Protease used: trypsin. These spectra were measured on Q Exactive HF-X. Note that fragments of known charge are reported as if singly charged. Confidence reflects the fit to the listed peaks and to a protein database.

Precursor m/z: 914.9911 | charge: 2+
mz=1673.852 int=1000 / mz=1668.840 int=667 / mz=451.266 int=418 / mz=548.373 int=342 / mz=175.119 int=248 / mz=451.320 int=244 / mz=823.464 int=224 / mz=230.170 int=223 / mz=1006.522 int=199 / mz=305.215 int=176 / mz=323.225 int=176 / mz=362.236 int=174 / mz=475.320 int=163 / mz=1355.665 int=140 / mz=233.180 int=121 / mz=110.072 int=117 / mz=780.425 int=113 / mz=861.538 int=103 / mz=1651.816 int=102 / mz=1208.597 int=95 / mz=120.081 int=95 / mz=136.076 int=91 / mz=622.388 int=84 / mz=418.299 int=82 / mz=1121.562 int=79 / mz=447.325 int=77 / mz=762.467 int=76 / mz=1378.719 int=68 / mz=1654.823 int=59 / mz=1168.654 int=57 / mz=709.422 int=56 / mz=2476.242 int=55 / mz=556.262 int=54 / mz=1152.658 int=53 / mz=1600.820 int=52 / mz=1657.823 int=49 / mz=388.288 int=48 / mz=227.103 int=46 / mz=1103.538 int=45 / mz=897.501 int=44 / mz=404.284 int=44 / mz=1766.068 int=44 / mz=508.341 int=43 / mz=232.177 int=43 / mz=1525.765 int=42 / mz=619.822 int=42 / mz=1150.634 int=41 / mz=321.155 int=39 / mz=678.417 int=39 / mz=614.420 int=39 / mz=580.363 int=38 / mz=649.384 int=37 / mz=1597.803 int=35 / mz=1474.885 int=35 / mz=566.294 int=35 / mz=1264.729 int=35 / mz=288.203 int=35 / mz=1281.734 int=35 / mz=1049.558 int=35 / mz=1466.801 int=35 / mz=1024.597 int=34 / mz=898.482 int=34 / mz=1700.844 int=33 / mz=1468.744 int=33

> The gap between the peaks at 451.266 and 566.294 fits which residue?
A gap of 115.028 fits aspartate (D), residue mass 115.027.

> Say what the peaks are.
175.119 is y1, 451.266 is y3, 566.294 is y4, 780.425 is y6, 1006.522 is y8, 362.236 is b1, 475.320 is b2, 622.388 is b3, 709.422 is b4, 823.464 is b5, 1049.558 is b7, 1378.719 is b10, 321.155 is y2-NH3, 1103.538 is y9-NH3, 447.325 is a2, 556.262 is PETLD internal, 120.081 is F immonium, 136.076 is Y immonium, 305.215 is intact tag

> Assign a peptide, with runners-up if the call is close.
(tmtpro)-GIFSNPETLDLYR
Posterior probability: 99%

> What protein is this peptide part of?
Acetoacetyl-CoA synthetase (LOC103067794, A0A9F2WIV5), residues 494 to 506.